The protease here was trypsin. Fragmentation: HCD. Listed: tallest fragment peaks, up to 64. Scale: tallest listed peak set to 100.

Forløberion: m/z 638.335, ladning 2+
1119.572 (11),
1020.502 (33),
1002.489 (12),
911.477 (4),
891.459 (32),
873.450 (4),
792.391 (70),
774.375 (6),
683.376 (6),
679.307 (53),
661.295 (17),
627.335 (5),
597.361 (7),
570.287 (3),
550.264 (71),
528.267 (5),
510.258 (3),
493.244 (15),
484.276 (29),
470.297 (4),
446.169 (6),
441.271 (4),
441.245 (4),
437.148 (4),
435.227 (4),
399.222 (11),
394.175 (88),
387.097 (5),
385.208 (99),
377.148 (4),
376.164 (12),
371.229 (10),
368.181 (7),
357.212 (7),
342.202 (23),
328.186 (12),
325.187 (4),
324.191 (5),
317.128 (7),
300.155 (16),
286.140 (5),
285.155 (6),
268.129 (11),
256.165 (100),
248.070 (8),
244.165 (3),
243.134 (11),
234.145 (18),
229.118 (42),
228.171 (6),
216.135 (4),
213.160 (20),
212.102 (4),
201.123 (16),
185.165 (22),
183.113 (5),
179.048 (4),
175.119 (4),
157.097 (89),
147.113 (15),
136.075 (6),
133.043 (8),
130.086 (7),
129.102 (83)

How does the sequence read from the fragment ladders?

The neutral mass of the precursor (m/z 638.335, 2+) is 1274.655 Da.

y-ion series, C-terminus onward, starting at 19.018 (water plus a proton):
y1 147.113: +128.095 = K
y2 234.145: +87.032 = S
y3 394.175: +160.030 = C(+57.02)
y4 493.244: +99.069 = V
y5 550.264: +57.020 = G
y6 679.307: +129.043 = E
y7 792.391: +113.084 = L/I
y8 891.459: +99.068 = V
y9 1020.502: +129.043 = E
y10 1119.572: +99.070 = V
Taking the last y ion from MH+ leaves 156.09 = a gap that could be R, or G + V

Take a proton (1.007) as the start and read the b series from the N-terminus:
b ion 157.097: +156.090 = a gap that could be R, or G + V
b ion 256.165: +99.068 = V
b ion 385.208: +129.043 = E
b ion 484.276: +99.068 = V
b ion 597.361: +113.085 = L/I

The steps fix [156.090]VEVLEGVC[Carbamidomethyl]SK, where a mass stands for residues that they leave open. L = Leu or Ile.

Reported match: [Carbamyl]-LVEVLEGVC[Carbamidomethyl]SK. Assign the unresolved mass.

Gap 156.090 -> [Carbamyl]-L (156.090)
Peptide mass: 1274.654 Da (calculated).

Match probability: 99%
Fragment ions: 129.102 (a1) | 130.086 (y1-NH3) | 133.043 (immonium C(cam)) | 147.113 (y1) | 157.097 (b1) | 185.165 (internal VL-CO) | 201.123 (internal VE-CO) | 213.160 (internal VL) | 216.135 (y2-H2O) | 228.171 (a2) | 229.118 (internal VE) | 234.145 (y2) | 243.134 (internal LE) | 248.070 (internal C[Carbamidomethyl]S) | 256.165 (b2) | 268.129 (internal EGV-H2O) | 286.140 (internal EGV) | 300.155 (internal LEG) | 317.128 (internal GVC[Carbamidomethyl]) | 324.191 (internal EVL-H2O) | 328.186 (internal VEV) | 342.202 (internal EVL) | 357.212 (a3) | 376.164 (y3-H2O) | 377.148 (y3-NH3) | 385.208 (b3) | 394.175 (y3) | 399.222 (internal VLEG) | 441.271 (internal VEVL) | 446.169 (internal EGVC[Carbamidomethyl]) | 484.276 (b4) | 493.244 (y4) | 550.264 (y5) | 597.361 (b5) | 661.295 (y6-H2O) | 679.307 (y6) | 774.375 (y7-H2O) | 792.391 (y7) | 873.450 (y8-H2O) | 891.459 (y8) | 1002.489 (y9-H2O) | 1020.502 (y9) | 1119.572 (y10)